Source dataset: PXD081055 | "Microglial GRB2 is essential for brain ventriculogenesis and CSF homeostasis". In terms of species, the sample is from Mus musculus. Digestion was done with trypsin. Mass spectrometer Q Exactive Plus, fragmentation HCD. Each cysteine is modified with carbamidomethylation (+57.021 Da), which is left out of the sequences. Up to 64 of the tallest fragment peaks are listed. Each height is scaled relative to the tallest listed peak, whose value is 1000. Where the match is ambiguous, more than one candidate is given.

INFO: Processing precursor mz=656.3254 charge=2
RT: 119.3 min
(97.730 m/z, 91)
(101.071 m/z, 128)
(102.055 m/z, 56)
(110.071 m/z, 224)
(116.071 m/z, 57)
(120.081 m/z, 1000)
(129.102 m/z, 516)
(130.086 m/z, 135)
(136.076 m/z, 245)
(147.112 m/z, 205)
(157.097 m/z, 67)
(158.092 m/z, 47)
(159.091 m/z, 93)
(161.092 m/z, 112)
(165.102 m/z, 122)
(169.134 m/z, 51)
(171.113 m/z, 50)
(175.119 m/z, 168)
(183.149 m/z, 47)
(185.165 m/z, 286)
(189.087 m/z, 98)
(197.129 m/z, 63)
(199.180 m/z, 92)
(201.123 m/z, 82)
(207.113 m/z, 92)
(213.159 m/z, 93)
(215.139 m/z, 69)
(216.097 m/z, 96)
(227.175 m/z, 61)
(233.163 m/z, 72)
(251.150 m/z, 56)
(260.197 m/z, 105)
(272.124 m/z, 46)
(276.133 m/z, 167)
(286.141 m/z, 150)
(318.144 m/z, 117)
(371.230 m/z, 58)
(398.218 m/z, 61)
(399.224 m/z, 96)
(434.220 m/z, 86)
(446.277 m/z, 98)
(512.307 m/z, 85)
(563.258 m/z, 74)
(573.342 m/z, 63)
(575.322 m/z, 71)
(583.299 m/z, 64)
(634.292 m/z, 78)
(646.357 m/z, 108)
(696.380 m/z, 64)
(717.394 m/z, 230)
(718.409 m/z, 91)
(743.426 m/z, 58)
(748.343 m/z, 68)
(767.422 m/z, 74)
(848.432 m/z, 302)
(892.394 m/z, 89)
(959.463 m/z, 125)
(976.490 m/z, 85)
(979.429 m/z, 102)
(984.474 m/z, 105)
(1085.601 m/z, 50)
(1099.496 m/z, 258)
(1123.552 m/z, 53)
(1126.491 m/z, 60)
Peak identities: 101.07: immonium Q; 102.06: immonium E; 120.08: immonium F; 129.10: y1-H2O; 130.09: y1-NH3; 147.11: y1; 159.09: immonium W; 161.09: a2; 189.09: b2; 260.20: y2; 272.12: AAE internal; 318.14: b3-H2O; 446.28: y3; 575.32: y4; 646.36: y5; 717.39: y6; 848.43: y7; 959.46: y8-NH3; 976.49: y8; 1123.55: y9
Sequences that fit:
* TSFQMAAEWLK - 0.99
Mods: none
Formula: C60H90N14O17S
Error: +2.5 ppm
Intensity explained: 47%
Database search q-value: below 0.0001
Source protein: Exportin-5 (Xpo5, Q924C1)
Organism: Mus musculus
Residues the ladder does not order: T1-S2